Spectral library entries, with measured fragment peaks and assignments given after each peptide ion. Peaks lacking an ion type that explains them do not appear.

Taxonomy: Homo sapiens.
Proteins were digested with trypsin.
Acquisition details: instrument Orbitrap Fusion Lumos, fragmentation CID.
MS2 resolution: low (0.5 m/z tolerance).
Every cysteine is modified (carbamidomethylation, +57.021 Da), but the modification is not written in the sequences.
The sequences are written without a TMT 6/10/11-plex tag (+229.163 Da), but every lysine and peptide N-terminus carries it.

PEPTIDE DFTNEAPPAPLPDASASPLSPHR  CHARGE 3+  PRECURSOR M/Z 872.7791
```
- 855.58 = 100 y17²⁺
- 907.47 = 87 b6
- 808.49 = 51 a5
- 617.80 = 29 y12²⁺
- 1234.56 = 22 y12
- 1382.76 = 19 b11
- 1172.57 = 19 b9
- 722.77 = 17 y14²⁺
- 836.54 = 13 b5
- 793.37 = 10 y7
- 1444.70 = 10 y14
- 706.47 = 10 y6
- 951.56 = 7 y9
- 593.39 = 7 b3
- 1383.62 = 6 b11 M+1
- 891.13 = 6 y18²⁺
- 609.34 = 5 y5
- 908.35 = 5 b6 M+1
```
How sure: 0.99

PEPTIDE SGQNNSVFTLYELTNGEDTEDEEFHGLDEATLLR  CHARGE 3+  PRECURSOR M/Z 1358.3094
```
- 987.62 = 100 y9
- 1124.54 = 64 y10
- 988.56 = 59 y9 M+1
- 1146.52 = 59 b9-H2O
- 702.51 = 55 y6
- 817.47 = 47 y7
- 822.87 = 40 y14²⁺
- 1063.55 = 39 b8
- 1271.76 = 39 y11
- 1686.71 = 38 b28²⁺
- 1125.55 = 36 y10 M+1
- 1088.65 = 36 y19²⁺
- 1277.52 = 33 b10
- 916.38 = 29 b7
- 1569.65 = 27 b12
- 1196.36 = 26 y21²⁺
- 1164.63 = 25 b9
- 1165.56 = 22 b9 M+1
- 1440.70 = 21 b11
- 573.42 = 21 y5
- 1259.77 = 19 b10-H2O
- 1441.79 = 18 b11 M+1
- 1401.72 = 18 b23²⁺
- 703.31 = 18 y6 M+1
- 765.50 = 17 y13²⁺
- 818.41 = 17 y7 M+1
- 1147.64 = 17 b9-H2O M+1
- 1064.60 = 16 b8 M+1
- 1751.14 = 15 b29²⁺
- 1579.71 = 14 y27²⁺
- 1252.84 = 13 y22²⁺
- 1529.87 = 12 y13
- 1897.86 = 12 b15
- 1766.82 = 11 b14-NH3
- 616.16 = 11 b4
- 1989.73 = 11 y17
- 1990.61 = 10 y17 M+1
```
How sure: 0.99

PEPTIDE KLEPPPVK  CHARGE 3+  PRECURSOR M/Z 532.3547
```
- 415.21 = 100 b3²⁺
- 766.50 = 54 y5
- 383.81 = 44 y5²⁺
- 829.51 = 39 b3
- 376.29 = 26 y1
- 572.41 = 23 y3
- 463.82 = 22 b4²⁺
- 335.21 = 22 y4²⁺
- 526.44 = 19 parent-H2O³⁺
- 669.43 = 11 y4
- 767.48 = 11 y5 M+1
- 505.29 = 9 y7²⁺
- 895.49 = 5 y6
- 830.56 = 5 b3 M+1
- 377.25 = 5 y1 M+1
- 587.48 = 3 b1
```
How sure: 0.99

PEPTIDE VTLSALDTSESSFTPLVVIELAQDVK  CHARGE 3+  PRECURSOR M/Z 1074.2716
```
- 1252.42 = 100 b22²⁺
- 1423.56 = 92 b25²⁺
- 1216.92 = 73 b21²⁺
- 718.42 = 68 y4
- 376.25 = 62 y1
- 989.74 = 58 b17²⁺
- 789.42 = 54 y5
- 1160.46 = 49 b20²⁺
- 1567.80 = 48 b13
- 1039.36 = 47 b18²⁺
- 1568.74 = 42 b13 M+1
- 1668.80 = 39 b14
- 835.18 = 38 b14²⁺
- 1095.84 = 36 b19²⁺
- 1669.81 = 36 b14 M+1
- 590.38 = 33 y3
- 475.31 = 32 y2
- 1031.59 = 31 y7
- 1243.82 = 26 y9
- 902.58 = 26 y6
- 1365.17 = 22 b24-H2O²⁺ or b24-NH3²⁺
- 790.45 = 22 y5 M+1
- 1246.66 = 21 b10
- 940.47 = 19 b16²⁺
- 719.39 = 19 y4 M+1
- 1374.01 = 18 b24²⁺
- 701.53 = 18 b5
- 1552.86 = 18 y12
- 980.76 = 15 b17-H2O²⁺
- 1151.40 = 14 b20-H2O²⁺
- 814.55 = 14 b6
- 1333.68 = 14 b11
- 1420.75 = 14 b12
- 1144.60 = 13 y8
- 1207.89 = 13 b21-H2O²⁺
- 903.61 = 13 y6 M+1
- 775.43 = 11 b13-H2O²⁺
- 1032.57 = 11 y7 M+1
- 929.47 = 11 b7
- 1244.76 = 10 y9 M+1
- 377.27 = 10 y1 M+1
- 1550.78 = 10 b13-H2O M+1
- 1553.75 = 10 y12 M+1
- 1421.70 = 9 b12 M+1
- 1549.81 = 9 b13-H2O
- 1334.60 = 9 b11 M+1
- 700.40 = 8 y4-H2O
- 543.36 = 8 b3
- 1979.03 = 8 b17 M+1
- 591.51 = 8 y3 M+1
- 1145.68 = 7 y8 M+1
- 815.51 = 7 b6 M+1
- 1977.90 = 7 b17
- 1247.67 = 6 b10 M+1
- 702.37 = 6 b5 M+1
- 1342.78 = 5 y10
- 827.77 = 5 y13²⁺
- 772.45 = 5 y5-NH3
- 630.33 = 4 b4
- 1117.51 = 4 b9
```
How sure: 0.99

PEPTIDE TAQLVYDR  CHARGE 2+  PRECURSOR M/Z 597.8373
```
- 1020.61 = 100 b7
- 588.89 = 75 parent-H2O²⁺
- 742.47 = 59 b5
- 643.47 = 51 b4
- 175.05 = 18 y1
- 905.52 = 14 b6
- 864.61 = 13 y7
- 331.30 = 12 b1
- 793.50 = 10 y6
- 530.27 = 10 b3
- 714.48 = 6 a5
- 743.29 = 5 b5 M+1
- 273.18 = 4 y2-NH3
- 402.24 = 4 b2
- 303.32 = 4 a1
```
How sure: 0.99